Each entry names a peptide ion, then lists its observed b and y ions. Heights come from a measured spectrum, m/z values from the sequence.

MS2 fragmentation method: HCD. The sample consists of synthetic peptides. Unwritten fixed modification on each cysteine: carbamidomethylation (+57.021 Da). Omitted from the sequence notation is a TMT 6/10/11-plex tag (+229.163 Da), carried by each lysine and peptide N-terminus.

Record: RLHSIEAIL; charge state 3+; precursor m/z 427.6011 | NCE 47
132.102	71	y1
193.639	9	b1^2+
245.186	2	y2
250.181	3	b2^2+
318.711	39	b3^2+
362.227	100	b4^2+
386.271	25	b1
418.769	35	b5^2+
483.290	43	b6^2+
499.355	8	b2
518.809	3	b7^2+
636.414	8	b3
723.446	17	b4
836.530	3	b5
965.573	7	b6

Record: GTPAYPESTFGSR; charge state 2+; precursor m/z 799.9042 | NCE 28
175.119	14	y1
262.151	1	y2
287.192	23	b1
319.172	4	y3
388.239	100	b2
466.241	3	y4
556.329	25	b4
567.289	3	y5
606.288	3	y11^2+
654.321	31	y6
719.393	59	b5
783.363	3	y7
880.416	38	y8
945.488	18	b7
1032.520	3	b8
1043.479	7	y9
1114.516	4	y10
1133.568	4	b9
1211.569	56	y11
1280.636	3	b10
1312.617	6	y12
1424.690	4	b12

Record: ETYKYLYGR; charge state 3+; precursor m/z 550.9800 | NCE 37
175.119	49	y1
232.140	8	y2
359.213	26	b1
395.204	14	y3
460.260	18	b2
490.794	82	b4^2+
508.288	14	y4
514.808	8	y6^2+
572.326	100	b5^2+
596.340	19	y7^2+
623.324	10	b3
628.868	83	b6^2+
646.864	48	y8^2+
671.351	20	y5
710.400	24	b7^2+
738.911	48	b8^2+
1191.672	2	y7

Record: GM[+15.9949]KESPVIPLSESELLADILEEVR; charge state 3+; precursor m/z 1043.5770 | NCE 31
175.119	4	y1
274.187	6	y2
403.230	4	y3
460.767	4	b4^2+
504.283	6	b5^2+
532.273	5	y4
602.344	45	b7^2+
658.886	100	b8^2+
707.412	4	b9^2+
758.441	14	y6
763.954	12	b10^2+
807.470	5	b11^2+
871.992	8	b12^2+
873.468	14	y7
906.983	14	y16^2+
915.508	5	b13^2+
920.528	1	b4
944.505	29	y8
963.525	3	y17^2+
980.029	17	b14^2+
1007.560	3	b5
1036.571	14	b15^2+
1057.589	22	y9
1061.586	5	y19^2+
1093.113	8	b16^2+
1128.632	4	b17^2+
1170.673	14	y10
1186.145	5	b18^2+
1203.681	7	b7
1242.687	2	b19^2+
1299.715	8	y11
1316.765	26	b8
1386.747	12	y12
1515.790	5	y13
1602.822	9	y14
1715.906	3	y15
1812.959	22	y16
1926.043	1	y17

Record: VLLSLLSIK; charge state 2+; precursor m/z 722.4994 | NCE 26
329.239	83	b1
376.276	88	y1
442.323	69	b2
489.360	39	y2
555.407	86	b3
576.392	100	y3
642.439	41	b4
689.476	84	y4
755.523	64	b5
802.560	27	y5
868.607	84	b6
889.592	93	y6
955.639	36	b7
1002.676	54	y7
1068.723	12	b8
1115.760	80	y8

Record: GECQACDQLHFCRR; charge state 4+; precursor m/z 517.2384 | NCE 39
175.119	35	y1
287.192	22	b1
319.663	5	y4^2+
331.220	2	y2
388.193	16	y5^2+
416.234	100	b2
444.735	12	y6^2+
491.251	9	y3
508.764	81	y7^2+
566.277	46	y8^2+
576.265	42	b3
646.293	85	y9^2+
681.811	49	y10^2+
704.323	20	b4
745.841	4	y11^2+
775.378	5	y5

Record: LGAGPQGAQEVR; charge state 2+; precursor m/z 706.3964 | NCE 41
175.119	90	y1
274.187	100	y2
343.254	52	b1
400.276	55	b2
403.230	8	y3
442.733	1	y8^2+
471.313	49	b3
528.334	76	b4
531.289	7	y4
602.326	6	y5
625.387	3	b5
659.347	17	y6
753.446	23	b6
787.406	4	y7
810.467	23	b7
881.504	22	b8
884.458	16	y8
941.480	21	y9
1009.563	11	b9
1012.517	11	y10
1069.538	48	y11
1138.605	9	b10

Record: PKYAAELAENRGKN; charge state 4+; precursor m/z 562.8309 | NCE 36
133.061	22	y1
342.744	16	b2^2+
352.224	7	y4^2+
409.246	100	y5^2+
424.276	26	b3^2+
459.794	22	b4^2+
495.313	19	b5^2+
509.286	5	y7^2+
547.340	24	y3
559.834	81	b6^2+
565.828	24	y8^2+
567.994	14	b11^3+
616.376	38	b7^2+
630.349	7	y9^2+
651.895	47	b8^2+
665.867	17	y10^2+
701.386	16	y11^2+
716.416	59	b9^2+
782.918	10	y12^2+
961.547	7	y13^2+